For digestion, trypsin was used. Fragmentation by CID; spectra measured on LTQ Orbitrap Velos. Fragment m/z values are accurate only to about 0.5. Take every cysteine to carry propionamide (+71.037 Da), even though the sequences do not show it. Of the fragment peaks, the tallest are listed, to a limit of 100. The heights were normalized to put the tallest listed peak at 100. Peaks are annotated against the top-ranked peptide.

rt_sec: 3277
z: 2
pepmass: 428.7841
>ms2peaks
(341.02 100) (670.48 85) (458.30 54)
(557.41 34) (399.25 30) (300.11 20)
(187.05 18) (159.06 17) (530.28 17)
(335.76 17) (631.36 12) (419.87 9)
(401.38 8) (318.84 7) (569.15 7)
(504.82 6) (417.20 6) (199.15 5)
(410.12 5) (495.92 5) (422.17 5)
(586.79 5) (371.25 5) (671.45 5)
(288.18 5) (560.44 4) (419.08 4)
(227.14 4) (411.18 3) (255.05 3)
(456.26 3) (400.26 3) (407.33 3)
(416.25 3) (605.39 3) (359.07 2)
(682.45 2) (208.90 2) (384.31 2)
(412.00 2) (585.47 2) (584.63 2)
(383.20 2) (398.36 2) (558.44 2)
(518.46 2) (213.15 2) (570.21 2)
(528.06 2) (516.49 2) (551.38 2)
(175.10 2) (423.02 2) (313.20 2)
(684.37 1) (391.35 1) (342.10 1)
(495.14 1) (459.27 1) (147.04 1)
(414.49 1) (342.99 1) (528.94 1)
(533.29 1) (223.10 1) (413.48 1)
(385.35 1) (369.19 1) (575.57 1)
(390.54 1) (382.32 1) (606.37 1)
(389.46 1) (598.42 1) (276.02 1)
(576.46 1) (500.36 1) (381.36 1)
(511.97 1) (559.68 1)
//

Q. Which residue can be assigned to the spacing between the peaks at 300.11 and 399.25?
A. The distance between the peaks is 99.14, which fits the residue mass of valine (V), 99.07.

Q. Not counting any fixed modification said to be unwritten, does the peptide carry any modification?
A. The answer is no.

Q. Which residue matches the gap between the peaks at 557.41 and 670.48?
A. Measured gap 113.07 versus residue mass 113.08: a match to leucine or isoleucine (L/I).

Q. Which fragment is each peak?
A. 288.18 (y(2) +IR), 401.38 (y(3) +L), 458.30 (y(4) +G), 557.41 (y(5) +V), 670.48 (y(6) +L), 335.76 (y(6)(2+)), 187.05 (b(2) +SV), 300.11 (b(3) +L), 399.25 (b(4) +V), 456.26 (b(5) +G), 682.45 (b(7) +LI), 384.31 (y(3)-NH3), 159.06 (a(2)), 371.25 (a(4)), 419.87 (precursor-H2O(2+)), 400.26 (b(4)+i), 459.27 (y(4)+i), 558.44 (y(5)+i), 671.45 (y(6)+i)

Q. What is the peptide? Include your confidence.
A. SVLVGLIR
Est. probability: 0.99
Other possibilities: n/a

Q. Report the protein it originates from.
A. glutamine synthetase (glnA, Q18BL0), residues 392 to 399.

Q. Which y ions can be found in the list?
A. y2, y3, y4, y5 and y6.

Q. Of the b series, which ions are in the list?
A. b2, b3, b4, b5 and b7.

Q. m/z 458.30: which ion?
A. The ion y(4) accounts for m/z 458.30: the last 4 residues (GLIR), charge 1+.